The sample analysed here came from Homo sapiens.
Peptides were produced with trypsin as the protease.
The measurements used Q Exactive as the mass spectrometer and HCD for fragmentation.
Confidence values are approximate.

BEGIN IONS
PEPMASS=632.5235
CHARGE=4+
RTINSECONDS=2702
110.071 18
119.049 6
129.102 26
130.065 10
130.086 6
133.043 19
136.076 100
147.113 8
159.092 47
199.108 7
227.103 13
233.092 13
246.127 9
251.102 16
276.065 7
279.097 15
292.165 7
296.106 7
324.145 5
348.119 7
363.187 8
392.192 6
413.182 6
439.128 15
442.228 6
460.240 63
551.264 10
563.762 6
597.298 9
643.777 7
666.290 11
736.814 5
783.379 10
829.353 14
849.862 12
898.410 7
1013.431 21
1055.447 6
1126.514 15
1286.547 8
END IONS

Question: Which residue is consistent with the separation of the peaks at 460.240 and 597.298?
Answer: The gap equals 137.058 and corresponds to histidine (H), which has a residue mass of 137.059.

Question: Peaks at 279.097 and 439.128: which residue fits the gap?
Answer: The step is 160.031; cysteine (C) with carbamidomethylation has residue mass 160.031 and matches it.

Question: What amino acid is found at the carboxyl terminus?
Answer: K = lysine.

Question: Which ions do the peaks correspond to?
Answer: 147.113 [y1 +K]; 363.187 [y3 +SE]; 460.240 [y4 +P]; 597.298 [y5 +H]; 783.379 [y6 +W]; 392.192 [y6++]; 898.410 [y7 +D]; 1013.431 [y8 +D]; 1126.514 [y9 +L]; 563.762 [y9++]; 1286.547 [y10 +C[+57.0215]]; 643.777 [y10++]; 736.814 [y11++ +W]; 849.862 [y13++ +PE]; 279.097 [b2 +YD]; 439.128 [b3 +C[+57.0215]]; 829.353 [b6 +YKV]; 1055.447 [b8 +PE]; 129.102 [y1-H2O]; 130.086 [y1-NH3]; 442.228 [y4-H2O]; 251.102 [a2]; 199.108 [int PE-CO]; 227.103 [int PE]; 276.065 [int DC[+57.0215]]; 292.165 [int YK]; 324.145 [int WH]; 413.182 [int PEW]; 551.264 [int C[+57.0215]YKV]; 110.071 [Imm-H]; 133.043 [Imm-C(cam)]; 136.076 [Imm-Y]; 159.092 [Imm-W]

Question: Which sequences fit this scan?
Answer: YDC[+57.0215]YKVPEWC[+57.0215]LDDWHPSEK
Probability correct: 0.99